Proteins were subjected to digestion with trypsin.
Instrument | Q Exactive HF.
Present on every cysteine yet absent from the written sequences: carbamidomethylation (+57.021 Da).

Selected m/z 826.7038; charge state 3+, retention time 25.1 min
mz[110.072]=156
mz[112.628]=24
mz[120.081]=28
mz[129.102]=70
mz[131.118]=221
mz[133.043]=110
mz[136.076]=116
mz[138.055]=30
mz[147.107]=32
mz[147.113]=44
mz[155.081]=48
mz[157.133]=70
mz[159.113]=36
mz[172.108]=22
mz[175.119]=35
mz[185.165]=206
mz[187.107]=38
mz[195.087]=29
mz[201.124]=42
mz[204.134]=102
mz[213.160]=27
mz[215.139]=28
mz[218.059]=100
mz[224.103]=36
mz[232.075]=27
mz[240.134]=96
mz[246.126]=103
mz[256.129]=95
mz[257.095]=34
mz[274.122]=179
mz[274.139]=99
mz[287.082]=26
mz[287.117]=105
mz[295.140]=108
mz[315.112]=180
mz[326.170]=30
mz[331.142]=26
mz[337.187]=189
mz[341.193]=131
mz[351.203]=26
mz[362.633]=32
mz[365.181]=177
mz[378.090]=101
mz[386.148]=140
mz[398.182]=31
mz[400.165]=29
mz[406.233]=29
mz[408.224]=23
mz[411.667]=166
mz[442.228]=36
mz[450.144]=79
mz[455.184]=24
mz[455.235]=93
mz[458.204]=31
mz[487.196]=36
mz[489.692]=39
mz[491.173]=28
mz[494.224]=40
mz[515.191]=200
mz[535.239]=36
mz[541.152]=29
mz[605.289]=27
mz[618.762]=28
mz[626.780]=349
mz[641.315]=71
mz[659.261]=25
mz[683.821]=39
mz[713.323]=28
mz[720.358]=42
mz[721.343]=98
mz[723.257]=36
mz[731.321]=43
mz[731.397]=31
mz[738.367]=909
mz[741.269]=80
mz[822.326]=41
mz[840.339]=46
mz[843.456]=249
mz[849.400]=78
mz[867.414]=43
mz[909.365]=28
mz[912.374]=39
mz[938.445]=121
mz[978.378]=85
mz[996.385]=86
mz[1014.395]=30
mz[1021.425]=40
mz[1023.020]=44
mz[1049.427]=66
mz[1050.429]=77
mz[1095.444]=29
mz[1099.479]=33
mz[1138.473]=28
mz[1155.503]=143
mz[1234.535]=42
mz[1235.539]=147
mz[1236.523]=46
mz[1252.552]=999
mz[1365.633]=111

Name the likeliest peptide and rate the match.
  LCGCYSVSSVLPGCAEPWNHGK	0.99

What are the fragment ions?
147.113 (y(1)), 204.134 (y(2)), 341.193 (y(3)), 455.235 (y(4)), 641.315 (y(5)), 738.367 (y(6)), 867.414 (y(7)), 938.445 (y(8)), 1155.503 (y(10)), 1252.552 (y(11)), 626.780 (y(11)++), 1365.633 (y(12)), 274.122 (b(2)), 331.142 (b(3)), 491.173 (b(4)), 741.269 (b(6)), 840.339 (b(7)), 1014.395 (b(9)), 129.102 (y(1)-H2O), 187.107 (y(2)-NH3), 721.343 (y(6)-NH3), 849.400 (y(7)-H2O), 1138.473 (y(10)-NH3), 1234.535 (y(11)-H2O), 723.257 (b(6)-H2O), 822.326 (b(7)-H2O), 909.365 (b(8)-H2O), 996.385 (b(9)-H2O), 246.126 (a(2)), 155.081 (internal-PG), 185.165 (internal-VL-CO), 195.087 (internal-HG), 213.160 (internal-VL), 218.059 (internal-CG), 232.075 (internal-CA), 256.129 (internal-SVS-H2O), 274.139 (internal-SVS), 315.112 (internal-PGC), 378.090 (internal-CGC), 386.148 (internal-PGCA), 398.182 (internal-PWN), 515.191 (internal-PGCAE), 535.239 (internal-PWNH), 541.152 (internal-CGCY), 110.072 (Imm-H), 133.043 (Imm-C(cam)), 136.076 (Imm-Y)

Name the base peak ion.
The peak at m/z 1252.552 belongs to y(11), i.e. the last 11 residues (PGCAEPWNHGK), charge 1+.

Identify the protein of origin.
Immunoglobulin heavy constant alpha 1 (IGHA1, P01876), residues 179 to 200.

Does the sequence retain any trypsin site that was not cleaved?
No missed sites.